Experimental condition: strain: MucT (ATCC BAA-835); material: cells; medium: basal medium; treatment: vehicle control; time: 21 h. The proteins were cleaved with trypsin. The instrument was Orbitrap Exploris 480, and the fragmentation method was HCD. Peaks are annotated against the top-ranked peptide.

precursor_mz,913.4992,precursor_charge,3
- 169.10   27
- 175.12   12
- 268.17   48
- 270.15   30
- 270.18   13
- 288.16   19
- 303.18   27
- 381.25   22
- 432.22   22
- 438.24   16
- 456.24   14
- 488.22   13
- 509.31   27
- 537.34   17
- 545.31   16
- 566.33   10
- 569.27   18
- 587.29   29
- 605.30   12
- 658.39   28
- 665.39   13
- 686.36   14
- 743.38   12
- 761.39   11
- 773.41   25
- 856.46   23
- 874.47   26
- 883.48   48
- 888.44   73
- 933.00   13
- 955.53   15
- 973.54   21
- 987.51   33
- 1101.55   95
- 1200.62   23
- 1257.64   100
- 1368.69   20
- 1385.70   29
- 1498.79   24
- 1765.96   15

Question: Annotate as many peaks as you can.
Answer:
ion	m/z
y1+ +R	175.12
y3+ +GA	303.18
y4+ +E	432.22
y5+ +L	545.31
y6+ +L	658.39
y7+ +D	773.41
y8+ +D	888.44
y9+ +V	987.51
y10+ +N	1101.55
y11+ +V	1200.62
y12+ +G	1257.64
y13+ +Q	1385.70
y14+ +L	1498.79
y17++ +PAV	883.48
y18++ +V	933.00
b3+ +TSV	288.16
b6+ +MSV	605.30
b8+ +VG	761.39
b9+ +L	874.47
b10+ +V	973.54
y13-NH3+	1368.69
b3-H2O+	270.15
b5-H2O+	488.22
b6-H2O+	587.29
b7-H2O+	686.36
b8-H2O+	743.38
b9-H2O+	856.46
b10-H2O+	955.53
internal-PA	169.10
internal-VPA	268.17
internal-VGL	270.18
internal-LVPA	381.25
internal-PAVLQ	509.31
internal-PAVLQG	566.33

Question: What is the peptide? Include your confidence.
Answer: TSVMSVVGLVPAVLQGVNVDDLLEGAR
Posterior probability: 99%